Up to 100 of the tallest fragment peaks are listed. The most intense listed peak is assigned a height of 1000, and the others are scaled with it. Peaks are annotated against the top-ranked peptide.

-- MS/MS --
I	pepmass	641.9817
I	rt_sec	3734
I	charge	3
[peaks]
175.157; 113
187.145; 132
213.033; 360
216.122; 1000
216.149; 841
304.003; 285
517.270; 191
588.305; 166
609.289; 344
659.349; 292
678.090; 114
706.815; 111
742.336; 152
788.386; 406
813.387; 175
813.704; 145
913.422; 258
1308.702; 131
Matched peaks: 517.270 = y4 | 588.305 = y5 +A | 659.349 = y6 +A | 788.386 = y7 +E | 609.289 = b5 | 187.145 = a2
Suggested sequence: TLEQHNWNIEAAVQDR - good
Precursor mass error: -0.1 ppm
Intensity explained: 29%
Bond coverage: 5 of 15
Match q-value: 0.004
Protein match: FAS-associated factor 2 (faf2, B3DID0)
Taxon: Danio rerio
Observed mass: 1922.923 Da

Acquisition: Species of origin: Danio rerio. Experimental condition: material: photoreceptor outer segments (retina); genotype: wild type sibling; time: adult, 5 months; extract: sucrose gradient enriched outer segments. Protease used: trypsin. Spectra from Q Exactive HF, fragmentation method HCD.